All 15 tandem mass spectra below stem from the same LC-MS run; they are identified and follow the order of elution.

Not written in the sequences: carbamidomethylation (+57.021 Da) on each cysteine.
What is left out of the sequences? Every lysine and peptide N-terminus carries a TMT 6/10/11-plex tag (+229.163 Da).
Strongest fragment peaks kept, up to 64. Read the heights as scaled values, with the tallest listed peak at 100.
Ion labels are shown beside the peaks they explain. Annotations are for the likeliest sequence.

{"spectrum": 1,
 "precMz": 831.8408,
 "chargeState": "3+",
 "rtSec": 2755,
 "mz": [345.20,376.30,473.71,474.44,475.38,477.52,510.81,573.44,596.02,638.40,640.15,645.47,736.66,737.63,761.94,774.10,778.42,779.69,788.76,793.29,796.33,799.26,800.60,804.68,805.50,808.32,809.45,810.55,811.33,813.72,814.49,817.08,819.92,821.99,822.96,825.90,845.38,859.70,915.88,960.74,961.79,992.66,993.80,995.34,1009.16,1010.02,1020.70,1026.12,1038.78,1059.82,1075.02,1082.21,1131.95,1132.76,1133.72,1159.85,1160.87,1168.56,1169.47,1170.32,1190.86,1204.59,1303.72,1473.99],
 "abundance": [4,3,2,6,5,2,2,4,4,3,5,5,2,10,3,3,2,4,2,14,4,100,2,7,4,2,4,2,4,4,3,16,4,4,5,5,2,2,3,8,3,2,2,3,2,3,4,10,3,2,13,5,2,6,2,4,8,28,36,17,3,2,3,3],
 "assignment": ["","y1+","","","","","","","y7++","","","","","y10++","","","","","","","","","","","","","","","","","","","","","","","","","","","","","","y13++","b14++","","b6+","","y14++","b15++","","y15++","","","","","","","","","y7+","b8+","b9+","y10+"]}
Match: TSSGTKPSVKPTSATK (90%)
Formula: C98[13C]16H197N23[15N]4O33
Intensity explained: 11%

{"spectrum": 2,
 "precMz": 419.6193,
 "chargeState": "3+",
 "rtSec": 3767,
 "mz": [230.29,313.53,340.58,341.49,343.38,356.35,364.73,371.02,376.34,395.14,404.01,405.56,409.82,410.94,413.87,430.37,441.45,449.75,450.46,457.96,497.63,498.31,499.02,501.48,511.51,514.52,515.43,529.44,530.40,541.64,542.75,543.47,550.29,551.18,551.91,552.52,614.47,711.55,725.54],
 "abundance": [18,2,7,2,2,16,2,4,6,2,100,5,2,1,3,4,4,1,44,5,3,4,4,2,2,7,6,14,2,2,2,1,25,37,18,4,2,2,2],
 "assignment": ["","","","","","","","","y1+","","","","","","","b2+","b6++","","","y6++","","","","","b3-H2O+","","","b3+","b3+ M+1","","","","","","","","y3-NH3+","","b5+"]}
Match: LSVPVRK (99%)
Formula: C52[13C]8H107N13[15N]2O13
Intensity explained: 11%

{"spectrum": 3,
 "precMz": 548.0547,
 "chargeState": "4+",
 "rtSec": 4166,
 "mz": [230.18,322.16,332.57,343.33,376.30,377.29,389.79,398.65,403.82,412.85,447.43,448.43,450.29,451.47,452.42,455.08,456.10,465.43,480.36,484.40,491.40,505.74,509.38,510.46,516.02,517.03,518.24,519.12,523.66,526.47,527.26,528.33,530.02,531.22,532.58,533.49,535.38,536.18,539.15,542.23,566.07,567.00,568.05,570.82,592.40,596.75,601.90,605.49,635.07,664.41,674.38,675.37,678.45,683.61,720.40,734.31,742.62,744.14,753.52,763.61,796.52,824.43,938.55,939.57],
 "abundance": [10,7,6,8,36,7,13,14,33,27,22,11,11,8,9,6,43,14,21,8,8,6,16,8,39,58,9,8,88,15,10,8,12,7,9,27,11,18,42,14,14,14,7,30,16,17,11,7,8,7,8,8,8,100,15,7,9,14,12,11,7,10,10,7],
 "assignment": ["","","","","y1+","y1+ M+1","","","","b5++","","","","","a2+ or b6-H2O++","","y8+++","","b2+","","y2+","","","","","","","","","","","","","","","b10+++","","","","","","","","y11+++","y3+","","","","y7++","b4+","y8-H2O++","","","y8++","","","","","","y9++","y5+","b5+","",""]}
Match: HLPSCPDKGFTDK (99%)
Formula: C89[13C]12H160N21[15N]3O27S
Intensity explained: 35%

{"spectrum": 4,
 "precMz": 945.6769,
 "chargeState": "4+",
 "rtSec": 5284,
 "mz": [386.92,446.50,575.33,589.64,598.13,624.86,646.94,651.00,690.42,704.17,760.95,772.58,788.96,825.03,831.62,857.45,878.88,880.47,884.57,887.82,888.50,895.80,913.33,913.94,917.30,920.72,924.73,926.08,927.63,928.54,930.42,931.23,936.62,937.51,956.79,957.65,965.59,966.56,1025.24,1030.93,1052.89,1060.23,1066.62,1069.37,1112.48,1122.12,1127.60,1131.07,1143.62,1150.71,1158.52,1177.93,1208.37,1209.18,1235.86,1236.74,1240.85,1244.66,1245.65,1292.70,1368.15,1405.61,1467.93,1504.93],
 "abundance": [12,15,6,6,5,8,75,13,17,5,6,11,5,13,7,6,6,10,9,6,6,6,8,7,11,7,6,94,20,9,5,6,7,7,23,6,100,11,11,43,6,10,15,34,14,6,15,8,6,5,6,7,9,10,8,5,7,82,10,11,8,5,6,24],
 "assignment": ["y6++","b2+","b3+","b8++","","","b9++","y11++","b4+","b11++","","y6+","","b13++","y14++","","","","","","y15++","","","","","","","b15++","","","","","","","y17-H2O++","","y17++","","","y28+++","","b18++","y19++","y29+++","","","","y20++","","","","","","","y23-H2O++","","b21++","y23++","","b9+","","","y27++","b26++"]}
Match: TDEDRTVMDGGLESDGPNMTENGLEDESRPQR (99%)
Formula: C147[13C]4H244N45[15N]O63S2
Intensity explained: 69%

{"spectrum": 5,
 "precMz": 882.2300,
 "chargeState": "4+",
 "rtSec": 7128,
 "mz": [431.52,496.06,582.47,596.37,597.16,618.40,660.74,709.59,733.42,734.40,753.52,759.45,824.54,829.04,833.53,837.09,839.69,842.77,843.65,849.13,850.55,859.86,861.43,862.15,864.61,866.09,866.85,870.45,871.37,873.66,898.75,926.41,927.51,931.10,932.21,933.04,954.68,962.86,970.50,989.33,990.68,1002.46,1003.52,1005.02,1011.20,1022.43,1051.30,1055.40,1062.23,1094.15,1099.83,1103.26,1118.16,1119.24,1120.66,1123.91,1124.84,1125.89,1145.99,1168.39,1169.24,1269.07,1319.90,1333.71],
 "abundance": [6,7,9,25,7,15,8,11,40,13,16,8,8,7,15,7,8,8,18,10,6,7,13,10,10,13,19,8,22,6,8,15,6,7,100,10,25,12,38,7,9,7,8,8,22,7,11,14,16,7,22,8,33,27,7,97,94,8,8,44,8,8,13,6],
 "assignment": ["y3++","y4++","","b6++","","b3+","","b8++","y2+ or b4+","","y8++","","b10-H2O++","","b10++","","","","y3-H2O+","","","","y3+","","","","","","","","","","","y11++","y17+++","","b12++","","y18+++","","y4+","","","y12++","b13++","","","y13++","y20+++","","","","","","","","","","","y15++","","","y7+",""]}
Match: LCDDTKPETFNQLWTVEEQKK (99%)
Formula: C146[13C]16H257N33[15N]4O47S
Intensity explained: 43%

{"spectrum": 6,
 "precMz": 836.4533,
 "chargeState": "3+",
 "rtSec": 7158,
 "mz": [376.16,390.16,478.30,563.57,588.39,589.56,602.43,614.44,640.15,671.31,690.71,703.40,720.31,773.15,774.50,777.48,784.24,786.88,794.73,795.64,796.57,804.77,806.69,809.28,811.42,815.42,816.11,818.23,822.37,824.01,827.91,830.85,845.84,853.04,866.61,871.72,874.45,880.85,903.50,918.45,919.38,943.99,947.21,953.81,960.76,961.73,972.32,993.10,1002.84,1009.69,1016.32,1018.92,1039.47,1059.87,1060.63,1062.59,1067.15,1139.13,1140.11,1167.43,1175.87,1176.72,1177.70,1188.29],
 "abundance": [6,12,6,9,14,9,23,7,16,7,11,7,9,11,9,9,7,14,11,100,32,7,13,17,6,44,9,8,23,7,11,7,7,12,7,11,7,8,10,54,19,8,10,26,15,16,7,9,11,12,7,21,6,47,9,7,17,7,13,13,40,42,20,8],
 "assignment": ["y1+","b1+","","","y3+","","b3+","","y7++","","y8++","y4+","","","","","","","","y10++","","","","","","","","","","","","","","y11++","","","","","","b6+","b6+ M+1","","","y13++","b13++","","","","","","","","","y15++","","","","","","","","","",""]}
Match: CPDNSDPLTSMKDVLK (99%)
Formula: C99[13C]12H186N23[15N]3O34S2
Intensity explained: 37%

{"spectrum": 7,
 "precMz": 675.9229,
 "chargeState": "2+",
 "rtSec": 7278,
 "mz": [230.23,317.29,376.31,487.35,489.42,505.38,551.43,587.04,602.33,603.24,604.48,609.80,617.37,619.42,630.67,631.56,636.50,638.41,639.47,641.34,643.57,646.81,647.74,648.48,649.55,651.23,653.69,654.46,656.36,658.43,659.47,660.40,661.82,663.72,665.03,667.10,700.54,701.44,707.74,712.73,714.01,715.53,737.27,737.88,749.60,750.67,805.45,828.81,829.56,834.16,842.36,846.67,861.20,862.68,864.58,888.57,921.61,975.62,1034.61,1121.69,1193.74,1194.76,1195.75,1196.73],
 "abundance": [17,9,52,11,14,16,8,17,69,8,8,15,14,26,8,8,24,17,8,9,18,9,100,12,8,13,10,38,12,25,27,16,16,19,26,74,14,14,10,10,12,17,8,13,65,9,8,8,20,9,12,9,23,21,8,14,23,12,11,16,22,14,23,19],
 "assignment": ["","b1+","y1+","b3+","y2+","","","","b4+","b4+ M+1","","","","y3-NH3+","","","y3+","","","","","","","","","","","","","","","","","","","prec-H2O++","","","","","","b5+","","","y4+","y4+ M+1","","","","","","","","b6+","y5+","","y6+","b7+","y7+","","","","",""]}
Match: SIGDIFLK (99%)
Formula: C58[13C]8H109N11[15N]2O16
Intensity explained: 37%

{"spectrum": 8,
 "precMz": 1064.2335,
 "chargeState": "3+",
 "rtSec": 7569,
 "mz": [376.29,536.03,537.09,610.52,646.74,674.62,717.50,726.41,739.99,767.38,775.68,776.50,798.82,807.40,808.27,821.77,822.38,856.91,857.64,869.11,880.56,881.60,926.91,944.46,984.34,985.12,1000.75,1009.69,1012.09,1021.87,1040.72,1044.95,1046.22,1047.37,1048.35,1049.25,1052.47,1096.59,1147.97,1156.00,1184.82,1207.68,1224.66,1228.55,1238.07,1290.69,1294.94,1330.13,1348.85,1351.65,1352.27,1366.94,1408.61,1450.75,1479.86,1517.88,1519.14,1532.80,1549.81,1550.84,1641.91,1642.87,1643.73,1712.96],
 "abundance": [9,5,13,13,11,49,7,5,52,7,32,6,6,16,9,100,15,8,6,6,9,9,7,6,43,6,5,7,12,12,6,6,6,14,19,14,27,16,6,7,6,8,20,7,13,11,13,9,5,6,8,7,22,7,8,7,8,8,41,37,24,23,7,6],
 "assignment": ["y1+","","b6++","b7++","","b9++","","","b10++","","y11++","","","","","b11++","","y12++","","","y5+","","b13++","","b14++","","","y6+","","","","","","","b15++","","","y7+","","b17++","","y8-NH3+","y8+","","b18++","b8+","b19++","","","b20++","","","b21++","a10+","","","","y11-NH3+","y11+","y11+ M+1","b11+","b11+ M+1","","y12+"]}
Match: SAKPMVFAGMYPLDQSEYNNLK (99%)
Formula: C136[13C]12H231N30[15N]3O40S2
Intensity explained: 67%

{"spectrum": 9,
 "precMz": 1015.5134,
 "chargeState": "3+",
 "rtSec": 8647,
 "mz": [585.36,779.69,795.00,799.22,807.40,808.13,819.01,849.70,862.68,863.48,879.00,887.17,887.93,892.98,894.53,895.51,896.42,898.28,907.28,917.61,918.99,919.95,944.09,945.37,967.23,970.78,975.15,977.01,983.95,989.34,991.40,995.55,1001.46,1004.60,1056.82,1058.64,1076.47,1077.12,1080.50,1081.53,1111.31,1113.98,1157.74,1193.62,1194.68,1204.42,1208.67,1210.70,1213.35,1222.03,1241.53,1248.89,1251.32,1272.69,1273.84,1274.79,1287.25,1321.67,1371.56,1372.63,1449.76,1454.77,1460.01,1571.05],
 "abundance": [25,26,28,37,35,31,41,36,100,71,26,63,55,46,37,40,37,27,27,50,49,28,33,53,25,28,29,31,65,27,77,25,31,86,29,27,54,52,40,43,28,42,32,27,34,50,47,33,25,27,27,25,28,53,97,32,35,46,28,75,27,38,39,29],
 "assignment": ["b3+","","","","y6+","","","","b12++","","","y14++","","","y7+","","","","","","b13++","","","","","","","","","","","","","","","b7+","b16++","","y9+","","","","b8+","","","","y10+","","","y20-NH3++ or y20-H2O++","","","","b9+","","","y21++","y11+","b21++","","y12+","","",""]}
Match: ELLTMQLVDWHQLQADSFIQDER (99%)
Formula: C132[13C]4H211N34[15N]O42S
Intensity explained: 28%

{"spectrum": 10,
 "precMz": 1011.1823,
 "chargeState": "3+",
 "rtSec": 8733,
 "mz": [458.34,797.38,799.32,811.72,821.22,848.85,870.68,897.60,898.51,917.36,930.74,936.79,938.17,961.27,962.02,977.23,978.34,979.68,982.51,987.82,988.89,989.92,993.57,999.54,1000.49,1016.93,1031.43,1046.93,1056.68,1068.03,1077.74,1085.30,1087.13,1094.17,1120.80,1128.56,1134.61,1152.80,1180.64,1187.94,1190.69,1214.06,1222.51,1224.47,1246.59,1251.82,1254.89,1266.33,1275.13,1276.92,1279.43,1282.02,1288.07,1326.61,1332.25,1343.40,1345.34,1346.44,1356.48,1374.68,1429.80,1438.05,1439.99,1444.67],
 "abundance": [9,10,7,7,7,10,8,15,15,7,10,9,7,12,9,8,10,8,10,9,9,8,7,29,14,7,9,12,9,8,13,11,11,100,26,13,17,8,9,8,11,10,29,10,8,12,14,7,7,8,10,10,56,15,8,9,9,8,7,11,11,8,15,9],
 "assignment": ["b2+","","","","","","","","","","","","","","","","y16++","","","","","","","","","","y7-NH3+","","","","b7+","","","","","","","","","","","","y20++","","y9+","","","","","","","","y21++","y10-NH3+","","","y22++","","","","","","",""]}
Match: IDMPPFFPSENAIPPTFYRPYFR (90%)
Formula: C144[13C]4H208N31[15N]O35S
Intensity explained: 19%

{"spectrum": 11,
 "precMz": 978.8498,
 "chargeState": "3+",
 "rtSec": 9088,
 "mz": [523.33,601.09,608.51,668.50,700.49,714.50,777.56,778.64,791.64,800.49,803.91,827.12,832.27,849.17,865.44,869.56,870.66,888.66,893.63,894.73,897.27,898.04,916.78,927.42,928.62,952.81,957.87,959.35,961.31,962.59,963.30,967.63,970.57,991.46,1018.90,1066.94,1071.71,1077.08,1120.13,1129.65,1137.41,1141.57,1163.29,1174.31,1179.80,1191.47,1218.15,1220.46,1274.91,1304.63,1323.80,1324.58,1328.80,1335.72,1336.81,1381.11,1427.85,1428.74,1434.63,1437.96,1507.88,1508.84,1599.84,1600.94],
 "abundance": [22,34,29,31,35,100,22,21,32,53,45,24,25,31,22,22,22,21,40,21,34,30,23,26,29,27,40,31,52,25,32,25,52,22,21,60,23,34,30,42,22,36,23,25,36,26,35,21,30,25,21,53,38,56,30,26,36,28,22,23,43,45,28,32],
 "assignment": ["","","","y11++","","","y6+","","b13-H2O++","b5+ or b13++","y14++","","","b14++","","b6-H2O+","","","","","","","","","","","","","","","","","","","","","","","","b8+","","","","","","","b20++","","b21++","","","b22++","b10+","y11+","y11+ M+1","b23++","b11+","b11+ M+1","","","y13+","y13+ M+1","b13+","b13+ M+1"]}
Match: LDNDISLEAQVGDPNSFLNYLVLR (90%)
Formula: C128[13C]4H209N32[15N]O42
Intensity explained: 37%

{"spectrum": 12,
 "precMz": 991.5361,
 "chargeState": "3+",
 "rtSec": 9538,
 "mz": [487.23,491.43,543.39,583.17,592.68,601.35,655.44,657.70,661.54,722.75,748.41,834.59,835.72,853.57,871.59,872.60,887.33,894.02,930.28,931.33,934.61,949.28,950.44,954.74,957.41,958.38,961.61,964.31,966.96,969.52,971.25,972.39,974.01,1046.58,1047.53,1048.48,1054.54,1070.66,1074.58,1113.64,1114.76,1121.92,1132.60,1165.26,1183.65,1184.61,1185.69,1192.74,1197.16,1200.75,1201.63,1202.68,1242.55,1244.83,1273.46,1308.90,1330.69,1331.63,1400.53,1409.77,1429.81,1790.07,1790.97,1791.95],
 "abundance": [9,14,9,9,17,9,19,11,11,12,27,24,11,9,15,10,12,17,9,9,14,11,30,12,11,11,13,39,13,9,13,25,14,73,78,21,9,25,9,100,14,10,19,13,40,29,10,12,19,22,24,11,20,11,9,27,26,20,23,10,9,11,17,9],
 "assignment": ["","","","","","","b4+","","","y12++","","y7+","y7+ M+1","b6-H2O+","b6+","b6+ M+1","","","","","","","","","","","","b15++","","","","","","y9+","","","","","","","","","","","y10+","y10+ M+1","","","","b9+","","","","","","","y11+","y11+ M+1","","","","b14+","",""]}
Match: QALLSETLDLSELFHPDTFLNALR (90%)
Formula: C132[13C]4H215N32[15N]O41
Intensity explained: 30%

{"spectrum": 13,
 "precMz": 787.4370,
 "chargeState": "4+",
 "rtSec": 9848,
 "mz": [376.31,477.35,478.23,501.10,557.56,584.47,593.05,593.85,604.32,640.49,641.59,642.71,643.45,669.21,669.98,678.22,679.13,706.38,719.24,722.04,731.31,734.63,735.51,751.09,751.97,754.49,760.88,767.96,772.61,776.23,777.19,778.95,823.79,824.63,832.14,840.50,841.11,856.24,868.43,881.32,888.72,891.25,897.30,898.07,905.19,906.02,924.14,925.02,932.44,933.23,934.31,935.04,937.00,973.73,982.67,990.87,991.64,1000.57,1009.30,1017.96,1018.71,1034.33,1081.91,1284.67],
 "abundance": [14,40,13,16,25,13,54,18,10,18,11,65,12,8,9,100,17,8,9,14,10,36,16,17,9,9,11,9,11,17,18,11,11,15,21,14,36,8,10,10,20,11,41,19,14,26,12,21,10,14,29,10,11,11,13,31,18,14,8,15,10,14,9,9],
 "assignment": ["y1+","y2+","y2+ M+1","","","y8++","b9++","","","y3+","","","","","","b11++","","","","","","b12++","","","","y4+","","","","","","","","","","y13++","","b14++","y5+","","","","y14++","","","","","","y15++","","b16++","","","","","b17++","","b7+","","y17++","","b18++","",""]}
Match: AELAEQEIAVALQDVGISLVNNYTK (99%)
Formula: C134[13C]8H234N32[15N]2O45
Intensity explained: 41%

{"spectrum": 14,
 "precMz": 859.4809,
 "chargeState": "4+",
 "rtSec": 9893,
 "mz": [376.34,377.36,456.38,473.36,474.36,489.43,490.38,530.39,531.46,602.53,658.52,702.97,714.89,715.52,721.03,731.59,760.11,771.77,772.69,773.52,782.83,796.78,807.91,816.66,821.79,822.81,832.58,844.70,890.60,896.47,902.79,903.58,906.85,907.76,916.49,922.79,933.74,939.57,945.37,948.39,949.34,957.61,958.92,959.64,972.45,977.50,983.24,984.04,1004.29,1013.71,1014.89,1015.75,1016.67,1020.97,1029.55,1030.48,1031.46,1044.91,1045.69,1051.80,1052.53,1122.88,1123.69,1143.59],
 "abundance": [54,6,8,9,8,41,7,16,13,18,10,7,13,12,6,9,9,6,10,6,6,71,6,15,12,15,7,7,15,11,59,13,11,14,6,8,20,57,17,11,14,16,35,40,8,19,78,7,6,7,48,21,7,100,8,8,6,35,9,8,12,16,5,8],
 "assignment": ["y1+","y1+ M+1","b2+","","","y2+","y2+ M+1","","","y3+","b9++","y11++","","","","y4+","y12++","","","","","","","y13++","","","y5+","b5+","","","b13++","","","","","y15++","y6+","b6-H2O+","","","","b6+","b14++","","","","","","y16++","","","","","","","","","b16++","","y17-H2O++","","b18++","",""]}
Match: LLPQYLDQDLYIVINGGVEETTELLK (99%)
Formula: C152[13C]8H258N32[15N]2O48
Intensity explained: 39%

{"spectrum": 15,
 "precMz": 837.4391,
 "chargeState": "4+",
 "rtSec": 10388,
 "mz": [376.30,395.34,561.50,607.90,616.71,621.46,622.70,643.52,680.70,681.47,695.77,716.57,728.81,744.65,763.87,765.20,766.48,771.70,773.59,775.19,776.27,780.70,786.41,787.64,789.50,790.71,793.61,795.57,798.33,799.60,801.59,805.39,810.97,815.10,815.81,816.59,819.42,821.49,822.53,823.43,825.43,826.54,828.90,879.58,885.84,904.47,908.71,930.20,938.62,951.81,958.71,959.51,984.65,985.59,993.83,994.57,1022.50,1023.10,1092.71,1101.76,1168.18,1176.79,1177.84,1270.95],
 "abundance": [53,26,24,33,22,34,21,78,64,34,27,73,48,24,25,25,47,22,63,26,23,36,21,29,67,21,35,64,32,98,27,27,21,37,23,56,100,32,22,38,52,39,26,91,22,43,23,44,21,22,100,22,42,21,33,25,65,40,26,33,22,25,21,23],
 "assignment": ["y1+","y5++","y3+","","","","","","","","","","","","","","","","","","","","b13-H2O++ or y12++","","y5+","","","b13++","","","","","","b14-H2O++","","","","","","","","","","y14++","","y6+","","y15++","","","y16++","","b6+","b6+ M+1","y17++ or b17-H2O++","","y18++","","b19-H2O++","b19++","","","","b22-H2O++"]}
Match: TTYFEIFTAGAGTGEVEVVIQDPMGQK (90%)
Formula: C145[13C]8H238N32[15N]2O47S
Intensity explained: 33%

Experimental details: The sample under study is from Homo sapiens. Protease: trypsin. MS/MS on Orbitrap Fusion Lumos, fragmentation by CID. Low-resolution MS/MS; allow 0.5 m/z on fragment masses.